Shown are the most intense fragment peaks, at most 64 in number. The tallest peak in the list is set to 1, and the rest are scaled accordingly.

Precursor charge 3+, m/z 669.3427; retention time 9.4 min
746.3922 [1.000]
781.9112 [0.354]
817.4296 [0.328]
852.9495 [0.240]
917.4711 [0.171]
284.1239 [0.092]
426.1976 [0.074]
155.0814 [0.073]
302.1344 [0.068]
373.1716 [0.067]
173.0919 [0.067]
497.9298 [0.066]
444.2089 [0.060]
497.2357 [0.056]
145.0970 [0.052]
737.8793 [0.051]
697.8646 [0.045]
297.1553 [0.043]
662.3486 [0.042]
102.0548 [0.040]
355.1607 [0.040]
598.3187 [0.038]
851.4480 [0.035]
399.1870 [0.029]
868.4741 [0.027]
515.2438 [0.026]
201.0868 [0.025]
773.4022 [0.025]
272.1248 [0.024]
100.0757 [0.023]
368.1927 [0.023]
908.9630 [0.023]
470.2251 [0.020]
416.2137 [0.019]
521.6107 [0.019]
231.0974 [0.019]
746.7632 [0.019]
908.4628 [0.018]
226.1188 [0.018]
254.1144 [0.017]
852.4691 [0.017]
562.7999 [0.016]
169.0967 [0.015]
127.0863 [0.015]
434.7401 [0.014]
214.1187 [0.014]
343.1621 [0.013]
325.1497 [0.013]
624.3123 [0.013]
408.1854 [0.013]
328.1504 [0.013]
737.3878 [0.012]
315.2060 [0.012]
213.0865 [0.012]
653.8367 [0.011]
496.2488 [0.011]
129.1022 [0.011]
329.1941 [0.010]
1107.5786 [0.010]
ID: ATEAAAPAQAQQPATGGRGPR
Estimated probability: 99%
Mods: none
Elemental formula: C82H136N30O29
Precursor error: -1.3 ppm
Cleavages seen: 11 of 20
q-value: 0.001
Measured neutral mass: 2005.006 Da
Termini: one end was not made by the enzyme
Residues whose order the peaks leave open: A1-T2, P13-R18, G19-R21
Interpreted peaks: y3 = 329.1941; y9 = 868.4741; y9²⁺ = 434.7401; y11²⁺ = 562.7999; y12²⁺ = 598.3187; y13²⁺ = 662.3486; y14²⁺ = 697.8646; y15²⁺ = 746.3922; y16²⁺ = 781.9112; y17²⁺ = 817.4296; y18²⁺ = 852.9495; y19²⁺ = 917.4711; b2 = 173.0919; b3 = 302.1344; b4 = 373.1716; b5 = 444.2089; b6 = 515.2438; y9-NH3 = 851.4480; y13-NH3²⁺ = 653.8367; y15-H2O²⁺ = 737.3878; y15-NH3²⁺ = 737.8793; y16-NH3²⁺ = 773.4022; y19-H2O²⁺ = 908.4628; y19-NH3²⁺ = 908.9630; b2-H2O = 155.0814; b3-H2O = 284.1239; b4-H2O = 355.1607; b5-H2O = 426.1976; b6-H2O = 497.2357; a2 = 145.0970; a5 = 416.2137; int AP = 169.0967; int EA = 201.0868; int TE-H2O = 213.0865; int AAA = 214.1187; int QP = 226.1188; int TE = 231.0974; int EAA-H2O = 254.1144; int EAA = 272.1248; int PAQ = 297.1553; int EAAA = 343.1621; int APAQ = 368.1927; int PAQAQ = 496.2488; int PAQAQQ = 624.3123; imm. E = 102.0548

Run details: The material is from Akkermansia muciniphila ATCC BAA-835. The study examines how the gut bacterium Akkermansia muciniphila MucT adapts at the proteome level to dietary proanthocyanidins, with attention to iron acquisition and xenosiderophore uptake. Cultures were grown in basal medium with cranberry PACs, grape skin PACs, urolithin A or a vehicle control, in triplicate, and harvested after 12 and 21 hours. The sample: strain: MucT (ATCC BAA-835); material: cells; medium: basal medium; treatment: vehicle control; time: 21 h. Enzymatic digestion was performed using trypsin. Instrument and fragmentation method: Orbitrap Exploris 480, HCD.